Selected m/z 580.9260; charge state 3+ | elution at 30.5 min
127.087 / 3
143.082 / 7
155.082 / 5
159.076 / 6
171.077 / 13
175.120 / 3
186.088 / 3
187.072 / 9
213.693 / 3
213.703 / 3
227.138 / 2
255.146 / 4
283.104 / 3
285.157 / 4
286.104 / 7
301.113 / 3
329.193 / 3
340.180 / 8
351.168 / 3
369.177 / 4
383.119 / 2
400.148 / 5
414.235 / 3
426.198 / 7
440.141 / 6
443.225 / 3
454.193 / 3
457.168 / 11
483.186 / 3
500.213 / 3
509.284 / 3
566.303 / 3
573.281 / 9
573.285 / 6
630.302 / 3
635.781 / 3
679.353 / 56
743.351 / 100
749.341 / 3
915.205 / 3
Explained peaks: {"175.12": "y1", "329.19": "y3", "573.28": "y5", "630.30": "y6", "743.35": "y7", "635.78": "y13(2+)", "187.07": "b2", "301.11": "b3", "255.15": "y2-17", "509.28": "y5-64", "566.30": "y6-64", "679.35": "y7-64", "283.10": "b3-18", "454.19": "b5-17", "159.08": "a2", "127.09": "internal-GP-28", "143.08": "internal-P(+15.99)G-28", "155.08": "internal-GP", "171.08": "internal-P(+15.99)G", "227.14": "internal-LP(+15.99)", "285.16": "internal-NGL", "286.10": "internal-P(+15.99)GD", "400.15": "internal-P(+15.99)GDN", "457.17": "internal-P(+15.99)GDNG"}
Putative peptide: GENGLP(+15.99)GDNGAP(+15.99)GPM(+15.99)GPR
Probability: 0.20
Lower-ranked matches: GENGLP(+15.99)GDNGAP(+15.99)GP(+15.99)MGPR, probability 0.15
Precursor neutral mass: 1739.756 Da

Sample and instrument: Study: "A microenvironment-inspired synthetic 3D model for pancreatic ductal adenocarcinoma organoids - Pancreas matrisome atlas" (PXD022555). Species sampled: Mus musculus. Conditions of this sample: strain: C57BL/6; material: pancreas; health: normal; extract: extracellular matrix proteins. Protein digestion was performed with trypsin. Analysis was carried out on Q Exactive HF-X.